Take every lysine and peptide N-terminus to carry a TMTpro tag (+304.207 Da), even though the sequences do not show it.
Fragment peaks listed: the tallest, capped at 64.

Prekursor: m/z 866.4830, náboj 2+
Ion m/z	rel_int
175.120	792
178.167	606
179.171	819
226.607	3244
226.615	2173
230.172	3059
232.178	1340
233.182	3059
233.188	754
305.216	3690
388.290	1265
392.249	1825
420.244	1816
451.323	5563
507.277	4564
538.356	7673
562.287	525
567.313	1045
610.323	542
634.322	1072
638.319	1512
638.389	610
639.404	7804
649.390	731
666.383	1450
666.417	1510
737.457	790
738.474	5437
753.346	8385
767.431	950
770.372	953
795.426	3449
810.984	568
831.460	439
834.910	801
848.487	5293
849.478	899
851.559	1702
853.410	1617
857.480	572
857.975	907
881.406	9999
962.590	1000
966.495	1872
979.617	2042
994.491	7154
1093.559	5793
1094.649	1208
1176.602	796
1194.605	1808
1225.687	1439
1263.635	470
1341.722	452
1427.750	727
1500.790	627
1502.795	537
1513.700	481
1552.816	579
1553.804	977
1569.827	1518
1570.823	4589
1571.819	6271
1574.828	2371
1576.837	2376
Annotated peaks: 305.216 (cleaved tag), 392.249 (b1), 451.323 (y1), 507.277 (b2), 538.356 (y2), 610.323 (a3), 638.319 (b3), 639.404 (y3), 738.474 (y4), 753.346 (b4), 851.559 (y5), 853.410 (a5), 857.480 (precursor-H2O^2), 857.975 (precursor-NH3^2), 881.406 (b5), 962.590 (y6-NH3), 966.495 (a6), 979.617 (y6), 994.491 (b6), 1093.559 (b7), 1094.649 (y7), 1176.602 (b8-H2O), 1194.605 (b8), 1225.687 (y8), 1263.635 (b9-H2O)
Candidate peptides:
1) SDMDQIVTSK - very high, 99%
Modifications: only the fixed ones; Monoisotopic mass: 1730.9370 Da; Mass error: +8.3 ppm; Bonds covered: 9 of 9; Species: Mus musculus; Order not fixed by the main ion series: none

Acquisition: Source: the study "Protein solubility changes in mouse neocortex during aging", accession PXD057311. The material is from Mus musculus. Sample conditions: run type: fraction series; material: neocortex; fraction: basic pH fraction 64. Proteins were digested with trypsin. How were the spectra acquired? On Orbitrap Exploris 480, using HCD.